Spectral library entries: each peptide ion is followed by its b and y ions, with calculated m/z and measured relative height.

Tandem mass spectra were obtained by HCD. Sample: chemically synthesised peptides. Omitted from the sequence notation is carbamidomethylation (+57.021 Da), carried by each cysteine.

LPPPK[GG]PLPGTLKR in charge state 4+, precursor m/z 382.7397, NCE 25
(175.119, 4) = y1
(208.653, 1) = y3^2+
(211.144, 42) = b2
(259.176, 1) = y4^2+
(294.524, 6) = y8^3+
(303.214, 3) = y2
(308.197, 5) = b3
(324.197, 16) = b5^2+
(336.214, 100) = y6^2+
(372.724, 10) = b6^2+
(375.236, 1) = y9^3+
(392.756, 8) = y7^2+
(405.250, 2) = b4
(407.587, 8) = y10^3+
(416.298, 4) = y3
(439.938, 46) = y11^3+
(441.282, 41) = y8^2+
(472.289, 8) = y12^3+
(517.346, 5) = y4
(562.351, 2) = y9^2+
(574.367, 19) = y5
(610.877, 4) = y10^2+
(647.388, 18) = b5
(659.404, 2) = y11^2+
(671.420, 92) = y6
(744.440, 4) = b6
(784.504, 3) = y7
(881.557, 2) = y8

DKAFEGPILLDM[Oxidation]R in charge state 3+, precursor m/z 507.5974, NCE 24
(175.119, 2) = y1
(244.129, 3) = b2
(275.636, 15) = y4^2+
(315.166, 2) = b3
(322.154, 23) = y2
(324.653, 4) = b6^2+
(332.178, 17) = y5^2+
(373.179, 31) = b7^2+
(429.721, 4) = b8^2+
(437.181, 51) = y3
(437.247, 8) = y7^2+
(462.235, 4) = b4
(465.758, 1) = y8^2+
(486.263, 20) = b9^2+
(550.265, 100) = y4
(591.277, 6) = b5
(648.299, 63) = b6
(663.349, 74) = y5
(745.352, 7) = b7
(776.433, 10) = y6
(858.436, 74) = b8
(873.486, 1) = y7
(971.520, 23) = b9

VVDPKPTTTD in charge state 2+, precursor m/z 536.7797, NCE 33
(134.045, 11) = y1
(199.144, 42) = b2
(235.092, 12) = y2
(314.171, 16) = b3
(336.140, 1) = y3
(380.198, 6) = y7^2+
(487.245, 1) = y9^2+
(534.241, 32) = y5
(662.336, 8) = y6
(737.419, 2) = b7
(759.388, 100) = y7
(838.467, 6) = b8
(874.415, 28) = y8
(973.484, 4) = y9

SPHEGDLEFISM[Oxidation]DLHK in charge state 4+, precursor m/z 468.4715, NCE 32
(147.113, 16) = y1
(185.092, 4) = b2
(199.132, 2) = y3^2+
(254.611, 1) = b5^2+
(284.172, 26) = y2
(312.125, 13) = b6^2+
(322.151, 7) = b3
(330.163, 4) = y5^2+
(336.172, 4) = y8^3+
(368.667, 2) = b7^2+
(373.679, 42) = y6^2+
(397.256, 12) = y3
(430.221, 28) = y7^2+
(433.188, 6) = b8^2+
(451.194, 6) = b4
(503.755, 17) = y8^2+
(512.283, 18) = y4
(568.276, 3) = y9^2+
(623.242, 45) = b6
(659.318, 14) = y5
(736.326, 33) = b7
(746.350, 100) = y6
(859.434, 17) = y7
(865.369, 14) = b8
(1006.503, 2) = y8
(1012.437, 3) = b9

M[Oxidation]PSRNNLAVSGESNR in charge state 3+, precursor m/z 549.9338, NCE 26
(175.119, 1) = y1
(245.095, 2) = b2
(325.149, 7) = y6^2+
(358.661, 26) = b6^2+
(374.683, 10) = y7^2+
(376.194, 8) = y3
(410.201, 2) = y8^2+
(415.203, 64) = b7^2+
(450.721, 79) = b8^2+
(500.256, 26) = b9^2+
(505.237, 7) = y4
(543.772, 11) = b10^2+
(562.258, 43) = y5
(649.290, 100) = y6
(658.837, 1) = y12^2+
(702.353, 6) = y13^2+
(716.314, 11) = b6
(748.358, 57) = y7
(750.879, 11) = y14^2+
(819.396, 30) = y8
(829.398, 8) = b7
(900.436, 28) = b8
(999.504, 4) = b9

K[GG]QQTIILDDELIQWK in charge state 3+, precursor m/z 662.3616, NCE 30
(147.113, 15) = y1
(300.659, 6) = b4^2+
(333.192, 28) = y2
(371.204, 8) = b2
(413.743, 8) = b6^2+
(461.251, 33) = y3
(499.262, 7) = b3
(574.335, 40) = y4
(600.310, 29) = b4
(649.833, 7) = b10^2+
(687.419, 26) = y5
(713.394, 100) = b5
(816.461, 20) = y6
(826.478, 62) = b6
(931.488, 35) = y7
(939.562, 9) = b7
(1046.515, 62) = y8
(1159.599, 34) = y9
(1169.616, 4) = b9
(1272.683, 9) = y10
(1298.659, 6) = b10

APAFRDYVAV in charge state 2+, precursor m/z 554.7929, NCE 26
(118.086, 24) = y1
(169.097, 11) = b2
(189.123, 60) = y2
(240.134, 4) = b3
(288.192, 2) = y3
(329.669, 1) = b6^2+
(361.695, 1) = y6^2+
(387.203, 1) = b4
(411.201, 20) = b7^2+
(460.735, 63) = b8^2+
(496.253, 29) = b9^2+
(519.274, 32) = y9^2+
(543.304, 2) = b5
(658.331, 3) = b6
(722.383, 4) = y6
(821.394, 27) = b7
(869.452, 11) = y7
(920.462, 100) = b8
(940.489, 33) = y8
(991.500, 44) = b9
(1037.542, 4) = y9

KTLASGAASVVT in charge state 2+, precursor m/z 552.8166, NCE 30
(120.066, 25) = y1
(219.134, 39) = y2
(230.150, 2) = b2
(343.234, 2) = b3
(350.703, 3) = b8^2+
(394.219, 14) = b9^2+
(414.271, 5) = b4
(443.753, 3) = b10^2+
(501.303, 2) = b5
(558.325, 2) = b6
(629.362, 6) = b7
(700.399, 11) = b8
(787.431, 40) = b9
(886.499, 100) = b10
(985.568, 15) = b11